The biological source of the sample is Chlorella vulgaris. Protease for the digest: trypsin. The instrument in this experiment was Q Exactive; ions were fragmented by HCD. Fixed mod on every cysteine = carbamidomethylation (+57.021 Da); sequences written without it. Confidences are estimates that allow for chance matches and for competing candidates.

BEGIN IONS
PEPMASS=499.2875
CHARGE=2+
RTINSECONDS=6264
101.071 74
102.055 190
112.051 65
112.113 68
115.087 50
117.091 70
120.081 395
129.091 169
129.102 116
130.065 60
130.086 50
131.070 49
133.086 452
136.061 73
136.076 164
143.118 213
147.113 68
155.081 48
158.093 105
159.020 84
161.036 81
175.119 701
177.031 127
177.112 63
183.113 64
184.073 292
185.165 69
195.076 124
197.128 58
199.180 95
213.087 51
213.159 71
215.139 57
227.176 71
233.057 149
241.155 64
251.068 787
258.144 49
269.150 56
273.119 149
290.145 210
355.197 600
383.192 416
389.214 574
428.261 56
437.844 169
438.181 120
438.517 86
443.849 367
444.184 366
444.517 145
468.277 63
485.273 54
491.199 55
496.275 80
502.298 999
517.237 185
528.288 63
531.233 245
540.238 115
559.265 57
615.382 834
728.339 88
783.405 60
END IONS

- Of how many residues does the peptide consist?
  A total of 9 residues.

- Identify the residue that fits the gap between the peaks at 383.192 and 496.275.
  A residue mass of 113.084, that of leucine or isoleucine (L/I), matches the observed gap of 113.083.

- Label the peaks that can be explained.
  175.119 (y1 +R), 290.145 (y2 +D), 389.214 (y3 +V), 502.298 (y4 +L), 615.382 (y5 +L), 213.087 (b2 +[-17.0265]-QT), 383.192 (b4 +GL), 496.275 (b5 +L), 158.093 (y1-NH3), 273.119 (y2-NH3), 485.273 (y4-NH3), 195.076 (b2-H2O), 355.197 (a4), 468.277 (a5), 101.071 (Imm-Q)

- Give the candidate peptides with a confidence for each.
  [-17.0265]-QTGLLLVDR
Probability: 0.99